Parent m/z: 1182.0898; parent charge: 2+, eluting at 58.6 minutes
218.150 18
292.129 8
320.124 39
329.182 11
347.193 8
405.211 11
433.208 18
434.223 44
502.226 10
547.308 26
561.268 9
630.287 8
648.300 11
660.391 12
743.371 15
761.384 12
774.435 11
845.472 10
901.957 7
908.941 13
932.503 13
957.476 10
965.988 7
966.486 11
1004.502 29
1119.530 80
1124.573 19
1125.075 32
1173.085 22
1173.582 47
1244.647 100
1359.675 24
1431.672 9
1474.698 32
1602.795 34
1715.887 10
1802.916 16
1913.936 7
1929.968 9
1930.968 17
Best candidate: N(+0.98)GFIQSLKDDPSQSANLLSEAK (confidence 98%)
Modifications: deamidation on N1
Calculated mass: 2362.1652 Da
Mass error: -0.1 ppm
Matched intensity: 99%
Backbone bonds with an ion: 17 of 21
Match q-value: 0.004
Annotated peaks:
* 218.150 = y_2 +AK
* 347.193 = y_3 +E
* 434.223 = y_4 +S
* 547.308 = y_5 +L
* 660.391 = y_6 +L
* 774.435 = y_7 +N
* 845.472 = y_8 +A
* 932.503 = y_9 +S
* 1244.647 = y_12 +PSQ
* 1359.675 = y_13 +D
* 1474.698 = y_14 +D
* 1602.795 = y_15 +K
* 1715.887 = y_16 +L
* 1802.916 = y_17 +S
* 901.957 = y_17 2+
* 1930.968 = y_18 +Q
* 965.988 = y_18 2+
* 1124.573 = y_21 2+ +GFI
* 320.124 = b_3 +N(+0.98)GF
* 433.208 = b_4 +I
* 561.268 = b_5 +Q
* 648.300 = b_6 +S
* 761.384 = b_7 +L
* 1004.502 = b_9 +KD
* 1119.530 = b_10 +D
* 1431.672 = b_13 +PSQ
* 908.941 = b_17 2+
* 1929.968 = b_18 +L
* 329.182 = y_3-H2O
* 1913.936 = y_18-NH3
* 957.476 = y_18-NH3 2+
* 630.287 = b_6-H2O
* 743.371 = b_7-H2O
* 292.129 = a_3
* 405.211 = a_4
* 1173.085 = precursor-H2O 2+
* 1173.582 = precursor-NH3 2+
* 966.486 = y_18 2+ M+1
* 1125.075 = y_21 2+ M+1

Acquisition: Recorded for this sample: organism: Rattus norvegicus; strain: PC12; material: cells; treatment: none (naive); extract: immunoprecipitate, on-bead tryptic digest; mixed pair: Upf1 IP (heavy 18O) and IgG control IP (light 16O). The protein sample was treated with trypsin for digestion. Spectra were recorded on Q Exactive using HCD fragmentation.